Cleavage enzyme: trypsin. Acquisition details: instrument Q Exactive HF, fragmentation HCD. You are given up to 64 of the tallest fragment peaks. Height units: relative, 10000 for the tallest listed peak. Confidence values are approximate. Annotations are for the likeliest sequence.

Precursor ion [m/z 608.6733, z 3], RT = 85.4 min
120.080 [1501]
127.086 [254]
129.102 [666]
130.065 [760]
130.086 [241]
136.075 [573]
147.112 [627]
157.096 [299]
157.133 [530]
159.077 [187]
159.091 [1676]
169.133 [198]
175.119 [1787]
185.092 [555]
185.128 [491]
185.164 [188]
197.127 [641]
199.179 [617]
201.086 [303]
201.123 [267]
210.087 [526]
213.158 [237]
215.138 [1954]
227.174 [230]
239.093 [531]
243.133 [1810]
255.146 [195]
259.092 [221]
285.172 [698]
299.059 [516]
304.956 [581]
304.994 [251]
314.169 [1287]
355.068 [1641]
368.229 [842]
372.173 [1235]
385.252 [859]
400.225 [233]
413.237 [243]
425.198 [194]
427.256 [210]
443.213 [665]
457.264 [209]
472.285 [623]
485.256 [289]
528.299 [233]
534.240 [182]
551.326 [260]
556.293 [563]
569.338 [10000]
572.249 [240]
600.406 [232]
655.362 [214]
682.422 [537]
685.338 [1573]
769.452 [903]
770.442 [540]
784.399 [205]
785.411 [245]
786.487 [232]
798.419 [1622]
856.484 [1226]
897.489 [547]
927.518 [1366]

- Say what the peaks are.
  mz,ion
569.338,y5
215.138,a2
243.133,b2
175.119,y1
798.419,b7
685.338,b6
927.518,y9
314.169,internal-EIA
372.173,b3
856.484,y8
769.452,y7
385.252,y3
368.229,y3-NH3
285.172,y5^2+
443.213,internal-EEIA
472.285,y4
556.293,b5
185.092,internal-PS
897.489,b8
682.422,y6
157.133,internal-IA-CO
185.128,internal-IA
201.086,internal-AE
157.096,internal-PS-CO
485.256,b4
201.123,internal-SL
551.326,y5-H2O
413.237,internal-AELV
213.158,internal-LV
528.299,a5
259.092,internal-EE
427.256,internal-IAEL
457.264,a4
185.164,internal-LV-CO
159.077,internal-AS

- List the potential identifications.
  LEEIAELVASSLPSPLR 99%

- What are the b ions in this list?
  b2, b3, b4, b5, b6, b7 and b8.

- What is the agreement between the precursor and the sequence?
  Calculated m/z 608.6753 implies an error of -3.3 ppm.

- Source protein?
  Serine/threonine-protein phosphatase 4 regulatory subunit 3A (Ppp4r3a, Q6P2K6), residues 140 to 156.

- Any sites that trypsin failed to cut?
  There are none.